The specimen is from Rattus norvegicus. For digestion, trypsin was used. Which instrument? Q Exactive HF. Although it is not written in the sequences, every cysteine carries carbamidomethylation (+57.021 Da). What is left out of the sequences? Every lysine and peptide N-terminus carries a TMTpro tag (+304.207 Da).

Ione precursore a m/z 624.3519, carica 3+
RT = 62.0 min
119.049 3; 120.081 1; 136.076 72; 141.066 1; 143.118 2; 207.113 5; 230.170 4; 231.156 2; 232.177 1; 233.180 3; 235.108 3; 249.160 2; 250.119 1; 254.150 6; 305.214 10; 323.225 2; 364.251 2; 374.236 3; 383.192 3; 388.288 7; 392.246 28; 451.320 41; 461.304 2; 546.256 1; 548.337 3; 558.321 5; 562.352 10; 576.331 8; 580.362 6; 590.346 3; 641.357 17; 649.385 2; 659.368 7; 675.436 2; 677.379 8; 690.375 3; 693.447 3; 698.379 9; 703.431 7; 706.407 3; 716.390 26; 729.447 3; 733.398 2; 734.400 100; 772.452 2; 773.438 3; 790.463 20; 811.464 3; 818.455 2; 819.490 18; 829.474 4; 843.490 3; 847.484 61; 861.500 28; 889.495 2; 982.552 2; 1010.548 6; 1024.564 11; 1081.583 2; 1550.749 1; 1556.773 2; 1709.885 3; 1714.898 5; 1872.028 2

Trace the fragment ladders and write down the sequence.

The precursor has m/z 624.3519 and charge 3+, which gives a neutral mass of 1870.034 Da.

y ladder, read from the C-terminal end, beginning with water plus a proton (19.018):
y1 451.320: +432.302 = K(+304.21)
y2 580.362: +129.042 = E
y3 693.447: +113.085 = L/I
y4 790.463: +97.016 = N(-17.03)
y5 861.500: +71.037 = A
y6 1024.564: +163.064 = Y
Interval from the last y ion to the full peptide (MH+): 846.48 = residues left unassigned

From the N-terminus, the b series, with one proton (1.007) as its origin:
b1 392.246: +391.239 = S with the terminal +304.21
b3 576.331: +184.085 = a gap that may be P + S (this step gives no order)
b4 677.379: +101.048 = T
b5 734.400: +57.021 = G
b6 847.484: +113.084 = L/I
b7 1010.548: +163.064 = Y
b8 1081.583: +71.035 = A

What the steps support is S<184.085>TGLYAN[Ammonia-loss]LEK; they leave the rest open. Any L could be I.

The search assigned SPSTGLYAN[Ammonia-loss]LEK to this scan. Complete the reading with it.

184.085 = PS (calculated 184.085)
Its calculated mass is 1870.033 Da, and the precursor gives 1870.034.

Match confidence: good, 90%
Ions assigned: 734.400 -> b5 | 136.076 -> Y immonium | 847.484 -> b6 | 451.320 -> y1 | 861.500 -> y5 | 392.246 -> b1 | 716.390 -> b5-H2O | 790.463 -> y4 | 819.490 -> a6 | 1024.564 -> y6 | 305.214 -> tag ion | 562.352 -> y2-H2O | 576.331 -> b3 | 677.379 -> b4 | 659.368 -> b4-H2O | 580.362 -> y2 | 1010.548 -> b7 | 558.321 -> b3-H2O | 207.113 -> internal-YA-CO | 829.474 -> b6-H2O | 773.438 -> y4-NH3 | 843.490 -> y5-H2O | 693.447 -> y3 | 548.337 -> a3 | 706.407 -> a5 | 235.108 -> internal-YA | 675.436 -> y3-H2O | 649.385 -> a4 | 1081.583 -> b8 | 772.452 -> y4-H2O | 461.304 -> a2 | 982.552 -> a7 | 364.251 -> a1